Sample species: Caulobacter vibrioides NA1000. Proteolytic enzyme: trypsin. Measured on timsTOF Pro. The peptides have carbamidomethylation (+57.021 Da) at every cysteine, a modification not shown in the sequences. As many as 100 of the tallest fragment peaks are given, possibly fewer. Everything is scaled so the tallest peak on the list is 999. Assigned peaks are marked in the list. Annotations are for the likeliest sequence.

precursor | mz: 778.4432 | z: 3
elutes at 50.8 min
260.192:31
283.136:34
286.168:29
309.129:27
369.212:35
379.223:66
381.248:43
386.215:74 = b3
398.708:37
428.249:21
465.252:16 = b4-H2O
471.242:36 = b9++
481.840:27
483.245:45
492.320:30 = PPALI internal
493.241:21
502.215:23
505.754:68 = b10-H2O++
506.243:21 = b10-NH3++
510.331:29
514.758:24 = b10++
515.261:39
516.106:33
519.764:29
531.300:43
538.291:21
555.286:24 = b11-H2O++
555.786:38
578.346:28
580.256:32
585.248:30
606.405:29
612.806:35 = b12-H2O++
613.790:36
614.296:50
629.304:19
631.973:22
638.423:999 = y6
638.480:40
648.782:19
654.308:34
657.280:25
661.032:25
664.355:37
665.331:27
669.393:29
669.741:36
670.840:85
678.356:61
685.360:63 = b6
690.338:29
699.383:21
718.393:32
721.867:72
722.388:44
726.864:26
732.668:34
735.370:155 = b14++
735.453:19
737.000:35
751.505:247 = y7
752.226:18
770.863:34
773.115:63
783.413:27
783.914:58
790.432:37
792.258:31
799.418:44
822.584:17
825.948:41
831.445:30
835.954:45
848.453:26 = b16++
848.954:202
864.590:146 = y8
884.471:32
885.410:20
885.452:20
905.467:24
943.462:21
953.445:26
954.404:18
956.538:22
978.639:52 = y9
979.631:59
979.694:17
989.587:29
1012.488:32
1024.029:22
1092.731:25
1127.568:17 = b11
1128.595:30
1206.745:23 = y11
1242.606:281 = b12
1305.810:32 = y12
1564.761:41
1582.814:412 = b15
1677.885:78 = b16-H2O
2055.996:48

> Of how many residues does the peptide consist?
Peptide length = 22 residues.

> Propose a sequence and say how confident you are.
RQTPTTQAGSVDLNLIPPALIK
Estimated confidence: 99%
Runners-up: none found

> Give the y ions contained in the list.
y6, y7, y8, y9, y11 and y12.

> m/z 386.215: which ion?
The peak at m/z 386.215 is b3: the first 3 residues (RQT), charge 1+.